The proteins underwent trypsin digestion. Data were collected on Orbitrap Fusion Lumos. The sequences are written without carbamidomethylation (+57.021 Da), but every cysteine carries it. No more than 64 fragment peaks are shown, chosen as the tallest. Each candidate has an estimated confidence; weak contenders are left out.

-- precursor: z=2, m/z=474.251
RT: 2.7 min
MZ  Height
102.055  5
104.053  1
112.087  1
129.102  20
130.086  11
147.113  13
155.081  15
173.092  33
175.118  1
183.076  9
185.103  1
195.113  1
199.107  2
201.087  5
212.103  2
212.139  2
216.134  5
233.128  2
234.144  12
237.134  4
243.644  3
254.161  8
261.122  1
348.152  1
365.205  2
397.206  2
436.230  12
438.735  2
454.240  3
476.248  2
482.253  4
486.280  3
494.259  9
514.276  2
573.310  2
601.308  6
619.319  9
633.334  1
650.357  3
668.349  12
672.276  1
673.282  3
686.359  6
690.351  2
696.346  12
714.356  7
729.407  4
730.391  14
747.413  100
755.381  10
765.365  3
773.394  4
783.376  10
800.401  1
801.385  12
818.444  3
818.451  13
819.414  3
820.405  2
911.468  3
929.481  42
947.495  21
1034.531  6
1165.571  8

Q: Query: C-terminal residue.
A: Lysine (K).

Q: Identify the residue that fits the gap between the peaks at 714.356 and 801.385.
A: Spacing 87.029 -> serine (S), residue mass 87.032.

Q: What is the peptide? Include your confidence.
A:
1. EAPRPYSK	99%

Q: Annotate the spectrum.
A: y(1) 147.113 | y(2) 234.144 | y(3) 397.206 | y(4) 494.259 | y(5) 650.357 | y(6) 747.413 | y(7) 818.451 | b(2) 201.087 | b(4) 454.240 | b(6) 714.356 | b(7) 801.385 | y(1)-H2O 129.102 | y(1)-NH3 130.086 | y(2)-H2O 216.134 | y(4)-H2O 476.248 | y(5)-NH3 633.334 | y(6)-H2O 729.407 | y(6)-NH3 730.391 | y(6)-H2O 2+ 365.205 | b(2)-H2O 183.076 | b(4)-H2O 436.230 | b(6)-H2O 696.346 | b(7)-H2O 783.376 | a(1) 102.055 | a(2) 173.092 | a(6) 686.359 | a(7) 773.394 | prec 947.495 | internal PY-CO 233.128 | internal PR 254.161 | internal PY 261.122 | internal PYS 348.152 | internal PRPY 514.276 | internal PRPYS 601.308 | imm. R-NH3 112.087